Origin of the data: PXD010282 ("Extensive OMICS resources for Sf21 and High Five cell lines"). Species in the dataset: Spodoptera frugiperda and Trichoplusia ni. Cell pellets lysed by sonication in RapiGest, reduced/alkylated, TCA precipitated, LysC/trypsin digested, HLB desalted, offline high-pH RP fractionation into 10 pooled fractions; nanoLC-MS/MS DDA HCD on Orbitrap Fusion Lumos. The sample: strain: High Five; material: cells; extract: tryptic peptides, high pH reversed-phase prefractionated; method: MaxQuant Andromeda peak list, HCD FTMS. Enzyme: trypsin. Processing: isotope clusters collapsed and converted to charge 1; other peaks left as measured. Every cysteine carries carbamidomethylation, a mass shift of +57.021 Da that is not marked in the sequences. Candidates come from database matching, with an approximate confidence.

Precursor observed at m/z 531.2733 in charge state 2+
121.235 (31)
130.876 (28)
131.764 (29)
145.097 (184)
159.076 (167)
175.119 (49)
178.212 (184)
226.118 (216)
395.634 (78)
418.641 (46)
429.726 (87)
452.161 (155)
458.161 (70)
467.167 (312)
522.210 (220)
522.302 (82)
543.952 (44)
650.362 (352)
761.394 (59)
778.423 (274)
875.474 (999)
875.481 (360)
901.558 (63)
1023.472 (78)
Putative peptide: DAPQQYIAR 99%
Formula: C46H72N14O15
Calculated monoisotopic mass: 1060.5302 Da
Error: +1.8 ppm
Matched intensity: 55%
Cleavages seen: 5 of 8
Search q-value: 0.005
From protein: Phospholipase ABHD3 (LOC113500942, A0A7E5WAF7)
Residues whose order the peaks leave open: D1-A2, Y6-A8
Ions assigned:
mz,ion
175.12,y1
522.30,y4
650.36,y5
778.42,y6
875.47,y7
761.39,y6-NH3
429.73,y7-NH3++
159.08,a2
226.12,int PQ